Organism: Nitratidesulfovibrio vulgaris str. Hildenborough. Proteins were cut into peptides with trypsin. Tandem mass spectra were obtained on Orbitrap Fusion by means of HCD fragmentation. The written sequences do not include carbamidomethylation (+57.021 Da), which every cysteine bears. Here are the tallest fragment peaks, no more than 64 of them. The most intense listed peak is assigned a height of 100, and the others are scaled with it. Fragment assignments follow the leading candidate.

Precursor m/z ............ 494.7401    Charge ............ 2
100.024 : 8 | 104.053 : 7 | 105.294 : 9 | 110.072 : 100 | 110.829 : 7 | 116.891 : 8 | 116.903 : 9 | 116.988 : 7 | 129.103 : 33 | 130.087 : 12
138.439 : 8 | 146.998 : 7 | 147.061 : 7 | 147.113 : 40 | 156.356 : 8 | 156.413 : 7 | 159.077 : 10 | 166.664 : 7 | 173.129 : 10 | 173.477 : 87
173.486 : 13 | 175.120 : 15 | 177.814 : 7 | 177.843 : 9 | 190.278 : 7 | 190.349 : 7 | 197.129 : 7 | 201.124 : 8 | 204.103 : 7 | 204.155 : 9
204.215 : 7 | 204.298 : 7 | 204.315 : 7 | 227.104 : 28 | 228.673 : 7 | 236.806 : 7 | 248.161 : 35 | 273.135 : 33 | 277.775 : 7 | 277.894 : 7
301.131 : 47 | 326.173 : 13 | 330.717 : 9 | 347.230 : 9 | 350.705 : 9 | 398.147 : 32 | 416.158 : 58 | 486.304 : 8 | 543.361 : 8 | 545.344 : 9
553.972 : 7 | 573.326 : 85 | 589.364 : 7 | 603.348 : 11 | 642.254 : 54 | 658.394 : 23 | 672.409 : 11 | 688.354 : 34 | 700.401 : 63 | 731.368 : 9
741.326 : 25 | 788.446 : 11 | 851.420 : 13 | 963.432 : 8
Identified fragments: 147.113 [y1 +K]; 248.161 [y2 +T]; 347.230 [y3 +V]; 573.326 [y5 +PE]; 688.354 [y6 +D]; 851.420 [y7 +Y]; 301.131 [b2 +HY]; 416.158 [b3 +D]; 642.254 [b5 +PE]; 741.326 [b6 +V]; 129.103 [y1-H2O]; 130.087 [y1-NH3]; 398.147 [b3-H2O]; 273.135 [a2]; 173.129 [int. VT-CO]; 201.124 [int. VT]; 227.104 [int. PE]; 326.173 [int. PEV]; 110.072 [immonium H]
Best candidate: HYDPEVTK
Assignment confidence: 0.99
Next best: none close
Formula: C44H65N11O15; Matched intensity: 56%; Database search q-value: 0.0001; Source protein: endopeptidase La (DVU_1472, Q72C12); Position in protein: 446-453; Taxon: Nitratidesulfovibrio vulgaris; Neutral mass: 987.466 Da; Residues whose order the peaks leave open: P4-E5